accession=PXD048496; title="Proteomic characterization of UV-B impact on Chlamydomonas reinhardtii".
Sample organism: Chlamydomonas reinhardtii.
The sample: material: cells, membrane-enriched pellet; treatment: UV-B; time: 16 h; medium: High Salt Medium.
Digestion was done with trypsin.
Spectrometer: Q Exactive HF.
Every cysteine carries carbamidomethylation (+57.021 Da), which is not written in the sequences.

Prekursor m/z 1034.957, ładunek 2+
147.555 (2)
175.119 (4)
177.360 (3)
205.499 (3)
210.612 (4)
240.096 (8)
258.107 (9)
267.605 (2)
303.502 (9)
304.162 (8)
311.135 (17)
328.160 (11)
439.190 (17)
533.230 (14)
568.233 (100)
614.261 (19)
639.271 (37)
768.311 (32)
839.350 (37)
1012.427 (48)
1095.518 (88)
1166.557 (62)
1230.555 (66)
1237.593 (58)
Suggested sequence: [Gln->pyro-Glu]-QAQQEAEAAFGNGAVYM[Oxidation]ER
Conf.: 0.99
Cleavages seen: 9 of 18; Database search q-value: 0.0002; From protein: Biotin carboxylase (CHLRE_08g359350v5, A0A2K3DGE7); Location: 225-243; Neutral mass: 2067.899 Da; Order not shown by the fragments: Q1-Q3, A9-V15, Y16-M17
Ions assigned: 568.233 -> b5 | 1095.518 -> y10-CH4SO | 1230.555 -> y11 | 1166.557 -> y11-CH4SO | 1237.593 -> y12-CH4SO | 839.350 -> b8 | 639.271 -> b6 | 768.311 -> b7 | 614.261 -> y4 | 439.190 -> b4 | 311.135 -> b3 | 328.160 -> internal AQQ | 258.107 -> internal QE | 304.162 -> y2 | 240.096 -> internal QE-H2O | 175.119 -> y1